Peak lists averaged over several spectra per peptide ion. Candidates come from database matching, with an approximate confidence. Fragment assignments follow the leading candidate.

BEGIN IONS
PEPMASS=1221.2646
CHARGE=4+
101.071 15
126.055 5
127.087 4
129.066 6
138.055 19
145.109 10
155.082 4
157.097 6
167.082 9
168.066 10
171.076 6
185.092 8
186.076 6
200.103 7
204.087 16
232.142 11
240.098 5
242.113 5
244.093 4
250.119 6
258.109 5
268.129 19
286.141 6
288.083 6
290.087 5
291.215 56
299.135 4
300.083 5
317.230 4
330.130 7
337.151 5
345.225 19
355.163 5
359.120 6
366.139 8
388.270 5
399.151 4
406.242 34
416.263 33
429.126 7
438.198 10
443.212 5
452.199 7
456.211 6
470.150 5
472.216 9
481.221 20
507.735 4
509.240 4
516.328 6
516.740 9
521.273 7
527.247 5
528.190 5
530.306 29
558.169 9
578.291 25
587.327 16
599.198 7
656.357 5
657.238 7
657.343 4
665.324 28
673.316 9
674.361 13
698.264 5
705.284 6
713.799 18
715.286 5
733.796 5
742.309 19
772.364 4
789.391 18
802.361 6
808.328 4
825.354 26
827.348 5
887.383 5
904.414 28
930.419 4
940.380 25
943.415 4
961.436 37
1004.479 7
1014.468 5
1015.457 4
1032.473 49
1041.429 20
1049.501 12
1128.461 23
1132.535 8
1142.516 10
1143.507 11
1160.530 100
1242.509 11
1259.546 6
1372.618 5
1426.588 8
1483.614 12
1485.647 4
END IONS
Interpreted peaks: 291.22 = y1 +K(itraq4), 406.24 = y2 +D, 521.27 = y3 +D, 578.29 = y4 +G, 665.32 = y5 +S, 825.35 = y6 +C(cam), 940.38 = y7 +D, 1041.43 = y8 +T, 1128.46 = y9 +S, 1242.51 = y10 +N, 1426.59 = y12 +PS, 713.80 = y12^2+, 1483.61 = y13 +G, 742.31 = y13^2+, 232.14 = b1 +(itraq4)-S, 345.23 = b2 +I, 416.26 = b3 +A, 530.31 = b4 +N, 587.33 = b5 +G, 674.36 = b6 +S, 789.39 = b7 +D, 904.41 = b8 +D, 961.44 = b9 +G, 1032.47 = b10 +A, 1160.53 = b11 +Q, 808.33 = y6-NH3, 705.28 = y12-NH3^2+, 733.80 = y13-NH3^2+, 772.36 = b7-NH3, 887.38 = b8-NH3, 1014.47 = b10-H2O, 1142.52 = b11-H2O, 1143.51 = b11-NH3, 317.23 = a2, 388.27 = a3, 1004.48 = a10, 1132.54 = a11, 127.09 = int. GP-CO, 129.07 = int. GA, 155.08 = int. GP, 157.10 = int. PS-CO, 167.08 = int. PS-H2O, 185.09 = int. PS, 200.10 = int. AQ, 240.10 = int. QE-H2O, 242.11 = int. GPS, 244.09 = int. QD, 258.11 = int. QE, 268.13 = int. PST-H2O, 286.14 = int. PST, 288.08 = int. DDG, 299.14 = int. PSN, 330.13 = int. DDV, 359.12 = int. QDD, 443.21 = int. DDVL, 101.07 = immonium Q, 145.11 = tag ion, 1015.46 = b10-H2O M+1
Proposed peptide: (itraq4)-SIANGSDDGAQPSTSTAQEQDDVLIVDS(ph)DEEGPSNSTDC(cam)SGDDK(itraq4)
ID confidence: unlikely
Close rivals: (itraq4)-SIANGSDDGAQPSTS(ph)TAQEQDDVLIVDSDEEGPSNSTDC(cam)SGDDK(itraq4) [unlikely]; (itraq4)-SIANGSDDGAQPS(ph)TSTAQEQDDVLIVDSDEEGPSNSTDC(cam)SGDDK(itraq4) [unlikely]; (itraq4)-SIANGSDDGAQPSTST(ph)AQEQDDVLIVDSDEEGPSNSTDC(cam)SGDDK(itraq4) [unlikely]
Positional isomers that this scan does not fully resolve.
Source protein: SUMO-activating enzyme subunit 2 (Uba2, Q9Z1F9)
Location: 563-606
Species: Mus musculus

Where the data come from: Source species: Mus musculus. Fragmentation: HCD.